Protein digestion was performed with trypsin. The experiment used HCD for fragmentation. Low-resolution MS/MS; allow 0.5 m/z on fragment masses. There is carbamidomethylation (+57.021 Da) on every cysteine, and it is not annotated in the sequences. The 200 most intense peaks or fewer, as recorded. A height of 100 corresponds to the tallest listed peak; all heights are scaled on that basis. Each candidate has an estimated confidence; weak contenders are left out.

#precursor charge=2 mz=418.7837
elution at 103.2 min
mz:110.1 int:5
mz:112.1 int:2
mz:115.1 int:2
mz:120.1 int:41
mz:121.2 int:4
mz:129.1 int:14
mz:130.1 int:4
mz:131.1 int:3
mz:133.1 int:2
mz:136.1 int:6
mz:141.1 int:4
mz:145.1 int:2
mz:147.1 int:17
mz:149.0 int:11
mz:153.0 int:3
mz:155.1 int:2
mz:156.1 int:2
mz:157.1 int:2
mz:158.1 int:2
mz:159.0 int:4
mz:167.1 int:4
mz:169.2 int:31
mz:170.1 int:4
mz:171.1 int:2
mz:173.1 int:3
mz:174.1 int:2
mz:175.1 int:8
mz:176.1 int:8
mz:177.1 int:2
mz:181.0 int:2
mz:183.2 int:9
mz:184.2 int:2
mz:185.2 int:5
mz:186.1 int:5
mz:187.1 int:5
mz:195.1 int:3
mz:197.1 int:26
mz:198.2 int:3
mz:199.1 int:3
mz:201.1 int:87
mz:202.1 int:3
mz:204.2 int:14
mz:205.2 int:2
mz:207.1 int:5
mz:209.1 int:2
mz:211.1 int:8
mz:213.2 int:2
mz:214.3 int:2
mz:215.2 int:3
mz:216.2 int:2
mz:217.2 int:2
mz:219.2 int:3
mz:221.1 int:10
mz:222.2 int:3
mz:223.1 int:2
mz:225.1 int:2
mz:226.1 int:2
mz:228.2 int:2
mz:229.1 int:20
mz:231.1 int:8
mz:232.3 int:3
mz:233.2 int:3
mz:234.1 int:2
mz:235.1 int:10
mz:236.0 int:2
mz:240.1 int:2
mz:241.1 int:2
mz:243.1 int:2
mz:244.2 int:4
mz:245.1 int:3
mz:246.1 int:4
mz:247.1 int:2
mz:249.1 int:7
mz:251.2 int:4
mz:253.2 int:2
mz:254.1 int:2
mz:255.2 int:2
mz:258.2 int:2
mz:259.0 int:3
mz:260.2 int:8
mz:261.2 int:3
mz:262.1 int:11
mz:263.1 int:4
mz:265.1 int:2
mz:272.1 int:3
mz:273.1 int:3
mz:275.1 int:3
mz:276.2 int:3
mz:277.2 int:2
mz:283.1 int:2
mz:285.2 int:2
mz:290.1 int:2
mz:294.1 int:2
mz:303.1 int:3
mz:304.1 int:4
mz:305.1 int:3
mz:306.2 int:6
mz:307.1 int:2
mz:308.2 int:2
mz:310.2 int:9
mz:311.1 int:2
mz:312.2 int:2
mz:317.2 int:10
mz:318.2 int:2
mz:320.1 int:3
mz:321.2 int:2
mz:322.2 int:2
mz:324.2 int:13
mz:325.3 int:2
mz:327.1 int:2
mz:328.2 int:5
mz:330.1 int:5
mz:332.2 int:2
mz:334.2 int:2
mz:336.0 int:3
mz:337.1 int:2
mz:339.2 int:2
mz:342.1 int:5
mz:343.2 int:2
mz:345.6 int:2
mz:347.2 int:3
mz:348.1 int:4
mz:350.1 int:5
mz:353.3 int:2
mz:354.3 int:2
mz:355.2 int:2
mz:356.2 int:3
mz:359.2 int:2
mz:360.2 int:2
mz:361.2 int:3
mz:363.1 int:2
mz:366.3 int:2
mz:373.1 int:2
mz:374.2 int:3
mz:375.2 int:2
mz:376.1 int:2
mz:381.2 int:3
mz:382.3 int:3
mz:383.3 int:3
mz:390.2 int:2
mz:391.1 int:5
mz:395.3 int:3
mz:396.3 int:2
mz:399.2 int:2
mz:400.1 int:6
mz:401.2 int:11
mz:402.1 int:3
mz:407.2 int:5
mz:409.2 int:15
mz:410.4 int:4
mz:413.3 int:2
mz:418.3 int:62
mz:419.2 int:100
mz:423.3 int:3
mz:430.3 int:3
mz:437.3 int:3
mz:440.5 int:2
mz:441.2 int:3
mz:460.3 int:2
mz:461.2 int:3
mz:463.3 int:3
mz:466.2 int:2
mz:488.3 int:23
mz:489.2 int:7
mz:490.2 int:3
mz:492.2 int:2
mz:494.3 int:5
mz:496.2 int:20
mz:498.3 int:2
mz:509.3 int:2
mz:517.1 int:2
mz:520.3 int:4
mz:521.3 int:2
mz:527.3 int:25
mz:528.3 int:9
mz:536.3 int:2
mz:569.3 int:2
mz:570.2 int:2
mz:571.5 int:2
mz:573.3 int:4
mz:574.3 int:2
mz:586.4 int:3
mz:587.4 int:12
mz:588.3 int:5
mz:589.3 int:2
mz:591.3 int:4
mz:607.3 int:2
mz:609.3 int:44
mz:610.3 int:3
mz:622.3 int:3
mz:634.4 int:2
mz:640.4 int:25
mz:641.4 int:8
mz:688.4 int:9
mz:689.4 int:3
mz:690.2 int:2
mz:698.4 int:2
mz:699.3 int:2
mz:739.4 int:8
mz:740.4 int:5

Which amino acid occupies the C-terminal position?
Lysine (K)

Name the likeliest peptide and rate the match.
PVLPLIGK (confidence 99%)

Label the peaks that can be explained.
y1 147.1
y2 204.2
y3 317.2
y4 430.3
y5 527.3
y6 640.4
y7 739.4
b2 197.1
b3 310.2
b4 407.2
b5 520.3
y1-H2O 129.1
a2 169.2
y5 13C 528.3
y6 13C 641.4
y7 13C 740.4

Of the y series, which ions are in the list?
y1, y2, y3, y4, y5, y6 and y7.